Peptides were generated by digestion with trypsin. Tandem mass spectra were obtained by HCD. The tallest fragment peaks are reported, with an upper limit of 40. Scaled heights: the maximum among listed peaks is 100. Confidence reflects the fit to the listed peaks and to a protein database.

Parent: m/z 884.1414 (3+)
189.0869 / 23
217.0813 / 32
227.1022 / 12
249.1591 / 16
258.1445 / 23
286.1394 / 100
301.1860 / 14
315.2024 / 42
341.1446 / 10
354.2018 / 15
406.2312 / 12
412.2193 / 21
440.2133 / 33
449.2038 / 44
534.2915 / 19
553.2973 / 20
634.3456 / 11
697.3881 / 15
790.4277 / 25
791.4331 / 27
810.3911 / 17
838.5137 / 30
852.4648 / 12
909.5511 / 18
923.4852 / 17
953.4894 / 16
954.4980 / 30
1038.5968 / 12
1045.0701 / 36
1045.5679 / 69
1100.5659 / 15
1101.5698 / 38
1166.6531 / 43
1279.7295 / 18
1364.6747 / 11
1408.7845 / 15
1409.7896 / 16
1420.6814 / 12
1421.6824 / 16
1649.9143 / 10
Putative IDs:
- DGIYLPEGGVIQEIGAEAPK[Carbamidomethyl]QIPAK | 0.35
Observed mass: 2649.402 Da
Fragment annotation:
189.0869 / 23 <?>
217.0813 / 32 <?>
227.1022 / 12 <PE internal>
249.1591 / 16 <?>
258.1445 / 23 <a3>
286.1394 / 100 <b3>
301.1860 / 14 <?>
315.2024 / 42 <y3>
341.1446 / 10 <PEGG internal>
354.2018 / 15 <?>
406.2312 / 12 <?>
412.2193 / 21 <?>
440.2133 / 33 <PEGGV internal>
449.2038 / 44 <b4>
534.2915 / 19 <?>
553.2973 / 20 <PEGGVI internal>
634.3456 / 11 <?>
697.3881 / 15 <?>
790.4277 / 25 <?>
791.4331 / 27 <?>
810.3911 / 17 <?>
838.5137 / 30 <y7>
852.4648 / 12 <?>
909.5511 / 18 <y8>
923.4852 / 17 <?>
953.4894 / 16 <?>
954.4980 / 30 <?>
1038.5968 / 12 <y9>
1045.0701 / 36 <y20++>
1045.5679 / 69 <y20++ iso1>
1100.5659 / 15 <?>
1101.5698 / 38 <?>
1166.6531 / 43 <y11>
1279.7295 / 18 <y12>
1364.6747 / 11 <?>
1408.7845 / 15 <y13>
1409.7896 / 16 <y13 iso1>
1420.6814 / 12 <?>
1421.6824 / 16 <?>
1649.9143 / 10 <y15>